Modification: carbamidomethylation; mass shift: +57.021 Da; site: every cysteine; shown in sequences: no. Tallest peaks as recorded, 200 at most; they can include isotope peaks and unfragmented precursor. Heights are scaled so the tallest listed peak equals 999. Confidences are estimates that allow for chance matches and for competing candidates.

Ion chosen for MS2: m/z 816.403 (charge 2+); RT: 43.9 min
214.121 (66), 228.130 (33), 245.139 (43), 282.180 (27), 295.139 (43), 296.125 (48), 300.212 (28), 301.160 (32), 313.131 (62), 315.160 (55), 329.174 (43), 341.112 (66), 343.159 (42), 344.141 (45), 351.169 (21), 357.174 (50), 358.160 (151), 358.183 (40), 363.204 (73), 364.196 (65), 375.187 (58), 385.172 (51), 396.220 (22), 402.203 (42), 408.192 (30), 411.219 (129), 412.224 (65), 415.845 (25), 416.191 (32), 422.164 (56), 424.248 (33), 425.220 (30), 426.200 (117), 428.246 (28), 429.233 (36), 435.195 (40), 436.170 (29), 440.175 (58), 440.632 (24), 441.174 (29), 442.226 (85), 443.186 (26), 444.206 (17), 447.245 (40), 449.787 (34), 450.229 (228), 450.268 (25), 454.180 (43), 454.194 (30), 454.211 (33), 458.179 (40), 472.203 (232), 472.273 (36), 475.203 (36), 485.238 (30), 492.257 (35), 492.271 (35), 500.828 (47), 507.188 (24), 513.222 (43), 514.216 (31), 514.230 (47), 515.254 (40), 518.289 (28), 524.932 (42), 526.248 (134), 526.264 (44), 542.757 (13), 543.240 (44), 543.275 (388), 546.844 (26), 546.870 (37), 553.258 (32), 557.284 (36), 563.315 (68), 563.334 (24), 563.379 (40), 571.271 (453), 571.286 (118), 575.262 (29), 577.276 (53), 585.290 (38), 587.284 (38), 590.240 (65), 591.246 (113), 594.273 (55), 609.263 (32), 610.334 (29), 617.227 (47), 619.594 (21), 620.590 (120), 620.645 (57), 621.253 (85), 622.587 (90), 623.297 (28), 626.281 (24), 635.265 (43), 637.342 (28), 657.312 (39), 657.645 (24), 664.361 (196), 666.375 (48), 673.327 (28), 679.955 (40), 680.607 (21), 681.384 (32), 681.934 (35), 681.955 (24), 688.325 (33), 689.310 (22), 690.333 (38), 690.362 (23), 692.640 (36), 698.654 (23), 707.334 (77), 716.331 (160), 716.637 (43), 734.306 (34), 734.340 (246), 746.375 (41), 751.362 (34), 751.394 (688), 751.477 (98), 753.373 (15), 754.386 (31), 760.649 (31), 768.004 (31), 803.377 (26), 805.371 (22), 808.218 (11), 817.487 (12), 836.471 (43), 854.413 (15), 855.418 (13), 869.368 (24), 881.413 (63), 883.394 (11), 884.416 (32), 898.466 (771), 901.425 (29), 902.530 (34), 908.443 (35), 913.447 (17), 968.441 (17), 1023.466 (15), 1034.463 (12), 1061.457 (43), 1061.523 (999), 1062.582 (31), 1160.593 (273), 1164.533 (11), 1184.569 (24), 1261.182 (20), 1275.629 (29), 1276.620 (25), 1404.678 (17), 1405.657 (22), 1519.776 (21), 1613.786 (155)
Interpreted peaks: 363.204 is y3 +STR, 450.229 is y4 +S, 563.315 is y5 +L, 664.361 is y6 +T, 751.394 is y7 +S, 898.466 is y8 +F, 1061.523 is y9 +Y, 1160.593 is y10 +V, 1275.629 is y11 +D, 1404.678 is y12 +E, 228.130 is b3 +GGL, 357.174 is b4 +E, 472.203 is b5 +D, 571.271 is b6 +V, 734.340 is b7 +Y, 881.413 is b8 +F, 968.441 is b9 +S, 454.194 is b5-H2O, 553.258 is b6-H2O, 716.331 is b7-H2O, 444.206 is a5, 543.275 is a6, 358.160 is internal-LED
Proposed sequence: GGLEDVYFSTLSSTR - secure
Modifications: none; Elemental formula: C71H110N18O26; Backbone bonds with an ion: 10 of 14; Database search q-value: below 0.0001; Protein match: ABC transporter ATP-binding protein (CCNA_03681, A0A0H3CDR3); Location: 275-289; Species: Caulobacter vibrioides; Specificity: one end was not made by the enzyme

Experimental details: The sample was obtained from Caulobacter vibrioides NA1000. Recorded for this sample: strain: NA1000; medium: PYE. Digestion protease: trypsin. What were the spectra measured on? timsTOF Pro.